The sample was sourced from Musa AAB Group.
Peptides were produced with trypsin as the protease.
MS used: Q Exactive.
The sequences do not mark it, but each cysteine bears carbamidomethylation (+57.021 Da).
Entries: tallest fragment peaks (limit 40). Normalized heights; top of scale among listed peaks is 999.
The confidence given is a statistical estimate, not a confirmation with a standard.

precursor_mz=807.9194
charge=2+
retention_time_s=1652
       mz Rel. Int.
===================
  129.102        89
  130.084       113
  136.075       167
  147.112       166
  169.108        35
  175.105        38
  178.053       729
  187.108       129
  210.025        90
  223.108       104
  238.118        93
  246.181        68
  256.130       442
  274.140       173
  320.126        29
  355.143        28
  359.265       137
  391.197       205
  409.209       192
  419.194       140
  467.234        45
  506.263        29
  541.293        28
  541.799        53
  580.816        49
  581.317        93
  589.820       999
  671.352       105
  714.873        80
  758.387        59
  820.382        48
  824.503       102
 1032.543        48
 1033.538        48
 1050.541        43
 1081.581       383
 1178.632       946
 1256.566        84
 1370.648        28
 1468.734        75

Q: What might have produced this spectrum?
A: VSSYPPCPRPDLVK
Conf.: 99%
Runners-up: none found

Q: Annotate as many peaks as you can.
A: y1-H2O = 129.102, y1-NH3 = 130.084, Y immonium = 136.075, y1 = 147.112, b2 = 187.108, y2 = 246.181, b3-H2O = 256.130, b3 = 274.140, internal-PPC = 355.143, y3 = 359.265, b4-H2O = 419.194, y9++ = 541.293, y10-H2O++ = 580.816, y10++ = 589.820, y11++ = 671.352, y12++ = 714.873, y13++ = 758.387, y7 = 824.503, y9 = 1081.581, y10 = 1178.632, b11 = 1256.566, b13 = 1468.734

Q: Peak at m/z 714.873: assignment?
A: The identity of the m/z 714.873 peak is y12++: the last 12 residues (SYPPCPRPDLVK), charge 2+.

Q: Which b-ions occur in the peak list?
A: b2, b3, b11 and b13.

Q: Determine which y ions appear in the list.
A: y1, y2, y3, y7, y9, y10, y11, y12 and y13.